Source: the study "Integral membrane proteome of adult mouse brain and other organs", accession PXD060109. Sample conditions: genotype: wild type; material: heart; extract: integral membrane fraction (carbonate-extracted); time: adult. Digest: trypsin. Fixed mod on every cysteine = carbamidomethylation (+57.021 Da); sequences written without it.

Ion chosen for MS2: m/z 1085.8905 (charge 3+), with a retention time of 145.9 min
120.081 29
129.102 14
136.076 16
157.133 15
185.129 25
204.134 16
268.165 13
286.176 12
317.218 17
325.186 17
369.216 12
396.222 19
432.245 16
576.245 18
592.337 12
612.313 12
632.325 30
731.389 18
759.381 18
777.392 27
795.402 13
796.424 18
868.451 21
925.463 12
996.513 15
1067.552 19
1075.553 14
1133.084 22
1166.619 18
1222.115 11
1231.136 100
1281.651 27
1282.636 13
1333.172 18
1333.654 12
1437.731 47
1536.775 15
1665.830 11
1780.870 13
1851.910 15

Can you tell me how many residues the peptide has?
It has 33 residues.

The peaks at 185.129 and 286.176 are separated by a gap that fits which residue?
Between the peaks lies a gap of 101.047, matching threonine (T), for which the residue mass is 101.048.

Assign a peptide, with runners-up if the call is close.
ALTTGFGFPVGAATLADEVGVDVAQHVAEDLGK (0.99)

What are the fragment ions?
- 120.081: imm(F)
- 129.102: y(1)-H2O
- 157.133: a(2)
- 185.129: b(2)
- 204.134: y(2)
- 268.165: b(3)-H2O
- 286.176: b(3)
- 317.218: y(3)
- 325.186: PVGA internal
- 369.216: b(4)-H2O
- 396.222: PVGAA internal
- 432.245: y(4)
- 632.325: y(6)
- 731.389: y(7)
- 777.392: b(8)-H2O
- 795.402: b(8)
- 868.451: y(8)
- 996.513: y(9)
- 1067.552: y(10)
- 1133.084: y(23)^2
- 1166.619: y(11)
- 1222.115: y(25)-H2O^2
- 1231.136: y(25)^2
- 1281.651: y(12)
- 1333.172: y(27)^2
- 1437.731: y(14)
- 1665.830: y(16)
- 1780.870: y(17)
- 1851.910: y(18)

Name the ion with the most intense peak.
m/z 1231.136 = y(25)^2; the last 25 residues (PVGAATLADEVGVDVAQHVAEDLGK), charge 2+.